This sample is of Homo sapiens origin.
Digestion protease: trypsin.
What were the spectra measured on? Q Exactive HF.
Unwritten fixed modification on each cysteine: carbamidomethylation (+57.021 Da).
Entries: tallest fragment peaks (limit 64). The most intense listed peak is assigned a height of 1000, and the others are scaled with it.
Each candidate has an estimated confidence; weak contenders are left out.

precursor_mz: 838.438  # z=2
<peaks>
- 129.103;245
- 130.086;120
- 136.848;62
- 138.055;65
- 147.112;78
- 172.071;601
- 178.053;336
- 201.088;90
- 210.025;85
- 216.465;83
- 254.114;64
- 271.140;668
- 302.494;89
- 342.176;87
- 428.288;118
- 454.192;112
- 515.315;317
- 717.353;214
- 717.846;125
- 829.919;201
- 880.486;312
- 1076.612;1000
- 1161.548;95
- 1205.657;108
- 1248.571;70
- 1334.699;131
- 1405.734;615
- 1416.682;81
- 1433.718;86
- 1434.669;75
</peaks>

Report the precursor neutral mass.
1674.861 Da [(m/z − 1.00728) × 2].

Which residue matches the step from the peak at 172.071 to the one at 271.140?
A difference of 99.069 is observed; it matches valine (V), residue mass 99.068.

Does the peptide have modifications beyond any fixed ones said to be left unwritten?
Modified: yes (deamidation on Q5).

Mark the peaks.
y1-H2O = 129.103; y1-NH3 = 130.086; y1 = 147.112; b2 = 172.071; internal-AQ(deam) = 201.088; b3-NH3 = 254.114; b3 = 271.140; b4 = 342.176; y4 = 428.288; b5-NH3 = 454.192; y5 = 515.315; p-NH3++ = 829.919; y8 = 880.486; y10 = 1076.612; b11 = 1161.548; y11 = 1205.657; b12 = 1248.571; y12 = 1334.699; y13 = 1405.734; b14 = 1416.682

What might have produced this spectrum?
NGVAQ(deam)EPVHLDSPAIK
Certainty: secure, 99%